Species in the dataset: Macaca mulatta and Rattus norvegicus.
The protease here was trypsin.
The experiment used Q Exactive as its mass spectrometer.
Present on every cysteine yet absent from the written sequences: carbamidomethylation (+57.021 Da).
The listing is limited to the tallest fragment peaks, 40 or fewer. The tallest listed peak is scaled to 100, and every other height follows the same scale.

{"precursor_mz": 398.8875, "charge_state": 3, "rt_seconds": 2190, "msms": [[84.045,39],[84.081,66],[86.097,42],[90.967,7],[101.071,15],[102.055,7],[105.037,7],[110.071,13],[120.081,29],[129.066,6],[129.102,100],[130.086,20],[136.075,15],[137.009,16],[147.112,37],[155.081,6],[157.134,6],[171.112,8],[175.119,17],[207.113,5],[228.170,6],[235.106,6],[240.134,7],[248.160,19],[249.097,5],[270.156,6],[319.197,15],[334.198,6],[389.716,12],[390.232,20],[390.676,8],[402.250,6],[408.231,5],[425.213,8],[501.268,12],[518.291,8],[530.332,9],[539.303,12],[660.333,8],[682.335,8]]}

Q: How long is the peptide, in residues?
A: Residues: 11.

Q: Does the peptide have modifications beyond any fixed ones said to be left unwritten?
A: No.

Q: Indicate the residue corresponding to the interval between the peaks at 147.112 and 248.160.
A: Between the peaks lies a gap of 101.048, matching threonine (T), for which the residue mass is 101.048.

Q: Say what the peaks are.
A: imm Q-NH3 84.045, imm K-NH3 84.081, imm Q 101.071, imm F 120.081, y1-H2O 129.102, y1-NH3 130.086, y1 147.112, b2 228.170, y2 248.160, y3 319.197, y4 390.232, y5-NH3 501.268, y5 518.291, b6-NH3 660.333

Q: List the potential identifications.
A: VKFSSQQAATK
ID confidence: high, 99%

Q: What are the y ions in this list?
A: y1, y2, y3, y4 and y5.

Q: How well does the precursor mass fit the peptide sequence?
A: Referenced to the computed m/z of 398.8874, the error is +0.2 ppm.

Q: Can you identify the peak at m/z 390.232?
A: The peak at m/z 390.232 comes from y4, that is, the last 4 residues (AATK), charge 1+.

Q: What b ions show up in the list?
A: b2.